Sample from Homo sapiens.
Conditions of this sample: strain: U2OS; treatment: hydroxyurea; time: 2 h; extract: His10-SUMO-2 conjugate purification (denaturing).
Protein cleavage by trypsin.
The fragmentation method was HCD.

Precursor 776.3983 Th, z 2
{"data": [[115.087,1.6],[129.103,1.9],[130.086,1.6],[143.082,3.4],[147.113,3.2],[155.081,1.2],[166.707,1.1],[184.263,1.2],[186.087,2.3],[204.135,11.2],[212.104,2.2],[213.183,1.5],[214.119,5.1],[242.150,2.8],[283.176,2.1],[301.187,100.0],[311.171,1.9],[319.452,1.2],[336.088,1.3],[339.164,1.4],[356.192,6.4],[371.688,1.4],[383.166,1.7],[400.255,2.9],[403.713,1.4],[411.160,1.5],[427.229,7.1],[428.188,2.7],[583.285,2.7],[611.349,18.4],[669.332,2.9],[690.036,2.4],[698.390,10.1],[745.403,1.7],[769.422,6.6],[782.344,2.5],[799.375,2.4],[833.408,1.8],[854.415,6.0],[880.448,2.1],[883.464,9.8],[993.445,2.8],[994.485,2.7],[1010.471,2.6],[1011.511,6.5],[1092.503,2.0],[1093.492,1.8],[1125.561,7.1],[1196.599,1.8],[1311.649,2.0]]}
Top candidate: [+43.0058]-VVNANQNASPNVPGK
Assignment confidence: 0.99
Modified residues: carbamylation on the N-terminus | Chemical formula: C64H106N22O23 | Calculated monoisotopic mass: 1550.7801 Da | Precursor mass error: +1.2 ppm | Intensity explained: 86% | Bonds covered: 13 of 14 | Taxon: Homo sapiens | Observed mass: 1550.782 Da
What each peak is: 115.09 a1 | 129.10 y1-H2O | 130.09 y1-NH3 | 143.08 b1 | 147.11 y1 | 155.08 internal PG | 186.09 internal NA | 204.14 y2 | 212.10 internal PN | 214.12 internal VN | 242.15 b2 | 283.18 y3-H2O | 301.19 y3 | 311.17 internal PNV | 339.16 b3-NH3 | 356.19 b3 | 400.26 y4 | 427.23 b4 | 428.19 internal NANQ | 611.35 y6 | 669.33 b6 | 698.39 y7 | 769.42 y8 | 854.42 b8 | 883.46 y9 | 994.49 y10-NH3 | 1011.51 y10 | 1125.56 y11 | 1196.60 y12